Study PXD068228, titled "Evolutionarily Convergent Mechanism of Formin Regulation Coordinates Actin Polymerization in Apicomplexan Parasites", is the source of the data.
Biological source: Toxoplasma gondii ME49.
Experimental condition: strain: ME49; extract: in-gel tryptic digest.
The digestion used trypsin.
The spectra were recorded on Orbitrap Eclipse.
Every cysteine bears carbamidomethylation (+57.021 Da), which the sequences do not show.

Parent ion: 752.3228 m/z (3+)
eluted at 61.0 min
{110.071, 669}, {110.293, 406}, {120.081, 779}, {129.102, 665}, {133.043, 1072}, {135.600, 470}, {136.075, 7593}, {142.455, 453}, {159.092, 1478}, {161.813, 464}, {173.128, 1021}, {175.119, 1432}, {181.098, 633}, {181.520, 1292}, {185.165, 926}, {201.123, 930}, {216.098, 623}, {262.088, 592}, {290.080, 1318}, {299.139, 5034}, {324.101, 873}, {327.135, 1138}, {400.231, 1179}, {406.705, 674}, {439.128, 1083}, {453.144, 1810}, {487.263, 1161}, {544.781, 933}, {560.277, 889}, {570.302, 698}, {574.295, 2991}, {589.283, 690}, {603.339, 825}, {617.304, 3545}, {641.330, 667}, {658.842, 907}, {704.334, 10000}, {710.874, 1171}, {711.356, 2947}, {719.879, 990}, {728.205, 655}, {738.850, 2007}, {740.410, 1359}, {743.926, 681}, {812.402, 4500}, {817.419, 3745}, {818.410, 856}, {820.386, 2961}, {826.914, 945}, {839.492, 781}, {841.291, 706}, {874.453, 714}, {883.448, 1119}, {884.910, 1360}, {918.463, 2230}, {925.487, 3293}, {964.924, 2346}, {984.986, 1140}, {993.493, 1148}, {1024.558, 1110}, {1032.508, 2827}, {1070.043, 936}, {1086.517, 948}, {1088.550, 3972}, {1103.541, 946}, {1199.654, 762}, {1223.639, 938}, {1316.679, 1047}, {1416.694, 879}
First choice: YYCEYCDIYLTHSSPAGR
Reliability: very high
Calculated mass: 2253.9459 Da | Taxon: Toxoplasma gondii | Observed mass: 2253.947 Da
Annotation: 136.075 = immonium Y, 299.139 = a(2), 812.402 = y(8), 1088.550 = y(10), 925.487 = y(9), 574.295 = y(6), 820.386 = y(14)++, 711.356 = y(7), 964.924 = y(16)++, 738.850 = y(13)++, 453.144 = internal-YCE, 175.119 = y(1), 884.910 = y(15)++, 290.080 = internal-CE, 400.231 = y(4), 487.263 = y(5), 327.135 = b(2), 439.128 = internal-YCD, 133.043 = immonium C(cam), 544.781 = y(10)++, 324.101 = internal-YC, 406.705 = y(8)++, 110.071 = immonium H, 262.088 = internal-CE-CO